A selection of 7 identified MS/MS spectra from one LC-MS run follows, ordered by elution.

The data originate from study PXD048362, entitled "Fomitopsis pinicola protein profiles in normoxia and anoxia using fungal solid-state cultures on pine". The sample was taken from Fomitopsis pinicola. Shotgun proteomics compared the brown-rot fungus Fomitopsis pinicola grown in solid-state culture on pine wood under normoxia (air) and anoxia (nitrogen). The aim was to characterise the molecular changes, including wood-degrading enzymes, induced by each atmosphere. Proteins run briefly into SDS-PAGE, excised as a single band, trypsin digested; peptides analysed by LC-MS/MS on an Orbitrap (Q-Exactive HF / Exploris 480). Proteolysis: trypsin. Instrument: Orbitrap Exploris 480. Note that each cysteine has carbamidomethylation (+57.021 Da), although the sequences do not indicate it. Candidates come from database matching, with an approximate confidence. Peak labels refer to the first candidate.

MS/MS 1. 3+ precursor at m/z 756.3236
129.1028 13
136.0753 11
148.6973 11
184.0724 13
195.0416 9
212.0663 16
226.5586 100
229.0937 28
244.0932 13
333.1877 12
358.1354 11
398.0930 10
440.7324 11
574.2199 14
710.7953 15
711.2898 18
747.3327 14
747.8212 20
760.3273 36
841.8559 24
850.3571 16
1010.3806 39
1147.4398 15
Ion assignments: y3 333.1877, y9 850.3571, y10 1010.3806, y11 1147.4398, y11^2 574.2199, y14^2 710.7953, y15^2 760.3273, y16^2 841.8559, b2 229.0937, b2-NH3 212.0663, int DQ 244.0932, int NDQ 358.1354, imm. Y 136.0753
Hits:
#1 NNDQLYVTTAHCGACGGDASR | very likely
Error: -0.1 ppm
Explained intensity: 53%
Bonds covered: 8 of 20
Observed mass: 2265.949 Da

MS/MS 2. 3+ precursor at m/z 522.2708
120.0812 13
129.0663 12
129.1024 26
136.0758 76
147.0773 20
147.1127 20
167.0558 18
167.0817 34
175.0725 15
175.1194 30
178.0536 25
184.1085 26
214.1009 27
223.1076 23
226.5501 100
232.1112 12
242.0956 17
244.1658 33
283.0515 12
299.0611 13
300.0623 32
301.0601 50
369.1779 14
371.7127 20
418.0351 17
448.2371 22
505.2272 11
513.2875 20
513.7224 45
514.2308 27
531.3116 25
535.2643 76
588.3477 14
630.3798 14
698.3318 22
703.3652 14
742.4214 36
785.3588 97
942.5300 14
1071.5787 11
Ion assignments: y1 147.1127, y6 742.4214, y6^2 371.7127, y8 942.5300, y9 1071.5787, b2 175.0725, y1-H2O 129.1024, a2 147.0773, imm. Y 136.0758
Hits:
#1 SSGYVESLPENVRK | very likely
Error: +0.8 ppm
Explained intensity: 21%
Bonds covered: 5 of 13
Observed mass: 1563.791 Da
Further peaks fit a co-eluting peptide: QMSYSLCR (2+), giving y1 175.1194, y3 448.2371, y4 535.2643, y5 698.3318, y6 785.3588

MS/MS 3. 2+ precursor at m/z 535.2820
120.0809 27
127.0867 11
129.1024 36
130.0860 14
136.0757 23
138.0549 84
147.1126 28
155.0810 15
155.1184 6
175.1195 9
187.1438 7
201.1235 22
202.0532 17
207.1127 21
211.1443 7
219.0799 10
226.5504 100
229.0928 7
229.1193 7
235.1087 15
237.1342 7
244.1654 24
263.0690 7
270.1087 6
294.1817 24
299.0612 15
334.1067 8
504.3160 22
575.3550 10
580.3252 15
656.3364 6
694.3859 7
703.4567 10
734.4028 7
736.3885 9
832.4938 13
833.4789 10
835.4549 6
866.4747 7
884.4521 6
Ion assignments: y1 147.1126, y2 244.1654, y6 736.3885, y7 835.4549, b2 235.1087, y1-H2O 129.1024, y1-NH3 130.0860, a2 207.1127, imm. Y 136.0757
Hits:
#1 AYVTIYDPK | very likely
Error: +0.3 ppm
Explained intensity: 26%
Bonds covered: 4 of 8
Observed mass: 1068.549 Da
Further peaks fit a co-eluting peptide: AM(+15.99)DLGGNVEKAPIFK (3+), giving b2 219.0799, y2 294.1817, b3 334.1067, y4 504.3160, y5 575.3550, y7 832.4938

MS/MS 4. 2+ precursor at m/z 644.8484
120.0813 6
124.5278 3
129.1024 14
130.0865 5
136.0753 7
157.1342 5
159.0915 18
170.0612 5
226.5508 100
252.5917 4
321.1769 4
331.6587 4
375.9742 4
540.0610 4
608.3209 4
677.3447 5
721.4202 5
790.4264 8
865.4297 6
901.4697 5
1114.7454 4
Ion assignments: y3 321.1769, y6 677.3447, y7 790.4264, y1-H2O 129.1024, y1-NH3 130.0865, y8-NH3 901.4697, a2 157.1342, imm. W 159.0915
Hits:
#1 IAWQLQIDSSK | very likely
Error: -0.0 ppm
Explained intensity: 29%
Bonds covered: 3 of 10
Observed mass: 1287.682 Da

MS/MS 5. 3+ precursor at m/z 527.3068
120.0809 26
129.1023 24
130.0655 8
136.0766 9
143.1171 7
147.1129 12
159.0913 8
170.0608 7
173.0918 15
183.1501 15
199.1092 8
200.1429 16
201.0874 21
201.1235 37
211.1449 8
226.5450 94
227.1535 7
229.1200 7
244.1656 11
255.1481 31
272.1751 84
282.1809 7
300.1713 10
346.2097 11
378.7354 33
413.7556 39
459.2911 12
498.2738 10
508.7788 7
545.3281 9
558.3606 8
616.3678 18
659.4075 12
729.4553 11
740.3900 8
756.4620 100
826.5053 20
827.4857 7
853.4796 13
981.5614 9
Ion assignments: y2 272.1751, y4 498.2738, y6 740.3900, y7 853.4796, y8 981.5614, b2 201.0874, y2-NH3 255.1481, a2 173.0918
Hits:
#1 AELATIKLEIPEPR | very likely
Error: +0.3 ppm
Explained intensity: 24%
Bonds covered: 6 of 13
Observed mass: 1578.899 Da

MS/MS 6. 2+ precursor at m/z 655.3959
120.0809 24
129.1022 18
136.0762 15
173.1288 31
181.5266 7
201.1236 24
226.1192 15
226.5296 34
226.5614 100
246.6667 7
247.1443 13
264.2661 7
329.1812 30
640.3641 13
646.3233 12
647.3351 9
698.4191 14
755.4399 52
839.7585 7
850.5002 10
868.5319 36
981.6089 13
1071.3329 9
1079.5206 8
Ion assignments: y6 698.4191, y7 755.4399, y8 868.5319, y9 981.6089, b2 201.1236, b3 329.1812, a2 173.1288
Hits:
#1 SLQILGPIIAER | very likely
Error: +0.5 ppm
Explained intensity: 39%
Bonds covered: 5 of 11
Observed mass: 1308.777 Da

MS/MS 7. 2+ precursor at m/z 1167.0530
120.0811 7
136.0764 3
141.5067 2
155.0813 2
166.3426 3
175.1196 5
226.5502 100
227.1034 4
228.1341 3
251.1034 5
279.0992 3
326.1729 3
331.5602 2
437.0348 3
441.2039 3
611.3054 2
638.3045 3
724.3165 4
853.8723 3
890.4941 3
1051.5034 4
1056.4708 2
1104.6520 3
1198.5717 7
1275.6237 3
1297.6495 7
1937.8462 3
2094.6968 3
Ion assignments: y1 175.1196, y6 724.3165, y9 1051.5034, y10 1198.5717, y11 1297.6495, b2 279.0992, a2 251.1034, int PEV 326.1729, int PEVDGI 611.3054, imm. F 120.0811, imm. Y 136.0764
Hits:
#1 DYFPEVDGIVFLVDSADFER | very likely
Error: +0.6 ppm
Explained intensity: 25%
Bonds covered: 6 of 19
Observed mass: 2332.091 Da